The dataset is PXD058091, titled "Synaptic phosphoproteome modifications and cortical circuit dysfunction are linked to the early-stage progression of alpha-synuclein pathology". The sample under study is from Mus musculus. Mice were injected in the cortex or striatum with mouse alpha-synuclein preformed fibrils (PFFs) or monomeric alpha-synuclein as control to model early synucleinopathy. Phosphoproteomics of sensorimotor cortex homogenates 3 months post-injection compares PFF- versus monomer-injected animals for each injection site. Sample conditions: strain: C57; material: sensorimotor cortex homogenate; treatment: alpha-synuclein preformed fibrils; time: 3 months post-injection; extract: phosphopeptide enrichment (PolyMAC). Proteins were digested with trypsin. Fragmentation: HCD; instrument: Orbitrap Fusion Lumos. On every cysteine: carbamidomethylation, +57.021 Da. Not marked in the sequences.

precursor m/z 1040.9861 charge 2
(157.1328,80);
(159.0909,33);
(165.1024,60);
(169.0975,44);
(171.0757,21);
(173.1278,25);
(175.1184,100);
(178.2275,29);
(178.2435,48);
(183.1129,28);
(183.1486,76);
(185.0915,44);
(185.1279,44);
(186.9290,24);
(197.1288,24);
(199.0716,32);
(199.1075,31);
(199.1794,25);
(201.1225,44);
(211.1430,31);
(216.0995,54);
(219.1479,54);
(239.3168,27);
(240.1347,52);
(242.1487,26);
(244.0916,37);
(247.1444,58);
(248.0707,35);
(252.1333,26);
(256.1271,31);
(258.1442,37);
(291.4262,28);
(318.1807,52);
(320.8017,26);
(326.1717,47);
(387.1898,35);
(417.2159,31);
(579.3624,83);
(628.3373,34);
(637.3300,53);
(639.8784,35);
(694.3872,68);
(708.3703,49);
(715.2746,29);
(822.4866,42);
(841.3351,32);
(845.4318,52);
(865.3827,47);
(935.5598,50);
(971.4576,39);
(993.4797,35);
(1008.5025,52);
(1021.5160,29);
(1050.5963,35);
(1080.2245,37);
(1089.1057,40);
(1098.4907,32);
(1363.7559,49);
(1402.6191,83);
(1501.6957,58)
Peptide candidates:
1. AIMTYVSCFYHAFSGAQK	90%
Elemental formula: C95H137N23O26S2
Monoisotopic mass: 2079.9547 Da
Share of listed intensity explained: 23%
Cleavages seen: 8 of 17
Protein: Actinin alpha 4 (Actn4, E9Q2W9)
Residues: 257-274
Organism: Mus musculus
Residues the ladder does not order: A1-I2, M3-T4, S7-F9, F13-K18
Ions assigned: a2 = 157.1328, b2 = 185.1279, int SGA = 216.0995, y2-NH3 = 258.1442, b4 = 417.2159, y6 = 637.3300, y7 = 708.3703, y8 = 845.4318, y9 = 1008.5025, y12 = 1402.6191, y13 = 1501.6957